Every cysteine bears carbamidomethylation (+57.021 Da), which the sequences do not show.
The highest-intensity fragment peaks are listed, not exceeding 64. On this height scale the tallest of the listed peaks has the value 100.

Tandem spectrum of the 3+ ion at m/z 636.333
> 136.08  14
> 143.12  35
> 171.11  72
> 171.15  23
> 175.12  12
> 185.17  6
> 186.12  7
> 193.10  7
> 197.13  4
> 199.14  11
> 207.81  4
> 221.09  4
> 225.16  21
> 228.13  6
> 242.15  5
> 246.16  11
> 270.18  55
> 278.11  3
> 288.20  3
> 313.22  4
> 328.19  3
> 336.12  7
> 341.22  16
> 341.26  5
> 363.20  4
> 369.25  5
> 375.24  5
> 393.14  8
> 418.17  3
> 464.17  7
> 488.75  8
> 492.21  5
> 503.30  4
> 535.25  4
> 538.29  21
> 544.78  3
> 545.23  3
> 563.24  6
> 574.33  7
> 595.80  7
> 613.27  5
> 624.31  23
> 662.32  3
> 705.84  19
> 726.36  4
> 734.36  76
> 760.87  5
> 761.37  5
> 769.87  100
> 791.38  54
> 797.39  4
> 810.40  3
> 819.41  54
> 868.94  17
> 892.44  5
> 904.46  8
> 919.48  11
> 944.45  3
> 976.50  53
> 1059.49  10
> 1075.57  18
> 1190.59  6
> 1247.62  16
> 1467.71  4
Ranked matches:
#1 VAVVAGYGDVGKGCAQSLR	99%
PTMs: only the fixed ones; Molecular formula: C81H135N25O26S; Calculated mass: 1905.9731 Da; Explained intensity: 87%; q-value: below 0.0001; Measured neutral mass: 1905.977 Da; Stretches of unproven order: none
Fragment matches:
| m/z | ion |
|---|---|
| 769.87 | y15 2+ |
| 734.36 | y6 |
| 171.11 | b2 |
| 270.18 | b3 |
| 791.38 | y7 |
| 819.41 | y16 2+ |
| 976.50 | y9 |
| 143.12 | a2 |
| 624.31 | y12 2+ |
| 171.15 | int. VV-CO |
| 538.29 | y10 2+ |
| 705.84 | y13 2+ |
| 1075.57 | y10 |
| 868.94 | y17 2+ |
| 341.22 | int. AVVA |
| 1247.62 | y12 |
| 136.08 | imm(Y) |
| 175.12 | y1 |
| 199.14 | int. VV |
| 919.48 | y8 |
| 904.46 | y18 2+ |
| 393.14 | int. GYGD |
| 488.75 | y9 2+ |
| 336.12 | int. YGD |
| 574.33 | y5 |
| 193.10 | int. GY-CO |
| 595.80 | y11 2+ |
| 186.12 | int. GK |
| 1190.59 | y11 |
| 228.13 | int. VAG |
| 761.37 | y15-NH3 2+ |
| 369.25 | b4 |
| 375.24 | y3 |
| 341.26 | a4 |
| 760.87 | y15-H2O 2+ |
| 503.30 | y4 |
| 1467.71 | y14 |
| 221.09 | int. GY |
| 810.40 | b17 2+ |
| 278.11 | int. GYG |
| 288.20 | y2 |

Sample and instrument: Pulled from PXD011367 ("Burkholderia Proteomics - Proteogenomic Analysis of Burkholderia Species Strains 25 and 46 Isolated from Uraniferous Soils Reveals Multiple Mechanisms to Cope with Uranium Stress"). Sample: Burkholderia sp. H5.7(2011). Experimental condition: strain: SRS-46; genome: SAMN08567954; material: cells; treatment: untreated (no uranium); dose: 0 µM uranium; time: 1 day; medium: 4 M medium with 0.04% yeast extract. Protease for the digest: trypsin. MS instrument: Q Exactive.